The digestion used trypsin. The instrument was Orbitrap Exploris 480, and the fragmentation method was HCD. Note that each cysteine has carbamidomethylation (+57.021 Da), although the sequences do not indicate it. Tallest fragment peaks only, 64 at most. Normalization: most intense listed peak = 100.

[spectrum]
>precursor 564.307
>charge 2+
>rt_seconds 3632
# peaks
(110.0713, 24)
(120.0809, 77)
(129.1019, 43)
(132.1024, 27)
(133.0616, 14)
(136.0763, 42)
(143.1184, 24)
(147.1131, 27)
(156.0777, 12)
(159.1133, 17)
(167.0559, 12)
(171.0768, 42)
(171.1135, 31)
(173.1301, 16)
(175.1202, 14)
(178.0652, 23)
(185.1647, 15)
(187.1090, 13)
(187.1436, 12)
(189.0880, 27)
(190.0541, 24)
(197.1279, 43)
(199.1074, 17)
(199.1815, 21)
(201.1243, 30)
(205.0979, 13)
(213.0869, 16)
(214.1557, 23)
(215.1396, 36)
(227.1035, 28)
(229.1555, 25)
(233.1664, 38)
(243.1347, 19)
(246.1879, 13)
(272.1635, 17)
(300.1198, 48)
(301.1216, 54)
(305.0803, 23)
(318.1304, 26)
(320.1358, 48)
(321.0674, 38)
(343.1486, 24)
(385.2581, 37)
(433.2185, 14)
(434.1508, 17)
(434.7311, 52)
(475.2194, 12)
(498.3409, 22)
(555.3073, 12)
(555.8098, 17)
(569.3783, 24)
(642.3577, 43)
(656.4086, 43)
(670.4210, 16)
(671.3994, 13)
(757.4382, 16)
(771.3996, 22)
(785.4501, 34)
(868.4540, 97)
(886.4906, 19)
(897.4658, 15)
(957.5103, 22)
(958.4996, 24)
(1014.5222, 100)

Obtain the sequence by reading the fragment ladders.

The uncharged mass of the precursor at m/z 564.307 (2+) is 1126.599 Da.

y series read C-terminus first; origin at water plus a proton (19.018):
y1 175.1202: +156.1024 = R
y3 385.2581: +210.1379 = a gap consistent with L/I + P
y4 498.3409: +113.0828 = L/I
y5 569.3783: +71.0374 = A
y6 656.4086: +87.0303 = S
y7 785.4501: +129.0415 = E
y9 957.5103: +172.0602 = a gap consistent with D + G
y10 1014.5222: +57.0119 = G
From the last y ion to the intact peptide (MH+): 113.08 = L/I

Putting the steps together: LG[172.0602]ESAL[210.1379]R. This is not a full sequence. Each L may be isoleucine.

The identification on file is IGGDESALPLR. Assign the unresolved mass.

GD accounts for the 172.0602 gap (calc. 172.048).
PL accounts for the 210.1379 gap (calc. 210.137).
Peptide mass: 1126.598 Da (calculated).

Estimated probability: 99%
Identified fragments: 143.1184 is a2 | 171.1135 is b2 | 175.1202 is y1 | 272.1635 is internal SAL | 385.2581 is y3 | 498.3409 is y4 | 555.3073 is precursor-H2O^2 | 569.3783 is y5 | 656.4086 is y6 | 785.4501 is y7 | 957.5103 is y9 | 1014.5222 is y10